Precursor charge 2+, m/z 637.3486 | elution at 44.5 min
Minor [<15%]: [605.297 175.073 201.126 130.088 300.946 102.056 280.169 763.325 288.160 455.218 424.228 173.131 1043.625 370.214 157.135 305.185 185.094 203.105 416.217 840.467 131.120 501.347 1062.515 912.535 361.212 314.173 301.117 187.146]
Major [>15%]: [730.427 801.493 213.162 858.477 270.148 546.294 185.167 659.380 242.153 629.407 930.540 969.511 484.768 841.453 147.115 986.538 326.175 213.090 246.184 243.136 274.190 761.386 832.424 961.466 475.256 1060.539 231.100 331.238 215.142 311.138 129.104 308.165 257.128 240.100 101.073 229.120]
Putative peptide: SSIQQALANDVK
Chance of being right: 99%
PTMs: none; Calculated monoisotopic mass: 1272.6674 Da; Error: +12.0 ppm; Measured neutral mass: 1272.683 Da; Order taken from the database: Q5-A6
Fragment ions: y1+ 147.115, y2+ 246.184, y3+ 361.212, y4+ 475.256, y5+ 546.294, y6+ 659.380, y8+ 858.477, y9+ 986.538, b2+ 175.073, b3+ 288.160, b4+ 416.217, y1-H2O+ 129.104, y1-NH3+ 130.088, y8-H2O+ 840.467, y8-NH3+ 841.453, y9-NH3+ 969.511, y9-H2O++ 484.768, b3-H2O+ 270.148, internal-AND 301.117, internal-IQQ 370.214, Q immonium 101.073
Apparently also in the isolation window: VLVEAGVSEDVR (2+), giving b2+ 213.162, y2+ 274.190, y5+ 605.297, y7+ 761.386, y8+ 832.424, y9+ 961.466, y10+ 1060.539

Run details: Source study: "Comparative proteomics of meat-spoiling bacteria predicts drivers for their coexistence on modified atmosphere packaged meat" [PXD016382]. Conditions of this sample: material: bacterial cells; medium: meat simulation medium; time: exponential growth phase. Digestion protease: trypsin. Acquired on Q Exactive HF-X with HCD.